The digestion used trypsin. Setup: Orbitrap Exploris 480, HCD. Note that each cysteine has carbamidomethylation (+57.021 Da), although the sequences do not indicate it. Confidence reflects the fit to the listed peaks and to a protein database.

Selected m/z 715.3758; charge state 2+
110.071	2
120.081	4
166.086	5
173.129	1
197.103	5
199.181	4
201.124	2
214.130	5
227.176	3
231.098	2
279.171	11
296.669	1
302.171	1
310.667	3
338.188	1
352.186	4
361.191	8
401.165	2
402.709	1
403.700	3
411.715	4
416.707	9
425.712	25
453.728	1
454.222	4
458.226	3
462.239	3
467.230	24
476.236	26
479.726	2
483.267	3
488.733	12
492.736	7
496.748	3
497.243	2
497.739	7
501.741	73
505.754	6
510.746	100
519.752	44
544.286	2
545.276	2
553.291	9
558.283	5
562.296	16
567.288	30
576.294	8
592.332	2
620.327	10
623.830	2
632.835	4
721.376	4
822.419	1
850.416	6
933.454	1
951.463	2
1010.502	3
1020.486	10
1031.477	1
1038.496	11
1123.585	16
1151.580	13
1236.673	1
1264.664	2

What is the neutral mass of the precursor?
In daltons, 1428.737, from (m/z − 1.00728) × 2.

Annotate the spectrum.
110.071 immonium H; 120.081 immonium F; 166.086 y1; 173.129 internal-SI-CO; 197.103 b2-NH3; 199.181 internal-IL-CO; 201.124 internal-SI; 214.130 b2; 227.176 internal-IL; 231.098 internal-TE; 279.171 y2; 302.171 internal-TSI; 310.667 b6++; 352.186 b7-H2O++; 361.191 b7++; 416.707 b8-H2O++; 425.712 b8++; 467.230 b9-H2O++; 476.236 b9++; 483.267 b5; 510.746 b10-H2O++; 519.752 b10++; 567.288 b11-H2O++; 576.294 b11++; 592.332 a6; 620.327 b6; 623.830 b12-H2O++; 632.835 b12++; 721.376 b7; 822.419 a8; 850.416 b8; 933.454 b9-H2O; 951.463 b9; 1010.502 a10; 1020.486 b10-H2O; 1038.496 b10; 1123.585 a11; 1151.580 b11; 1236.673 a12; 1264.664 b12

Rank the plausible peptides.
  GRPATHTETSILF (confidence 0.99)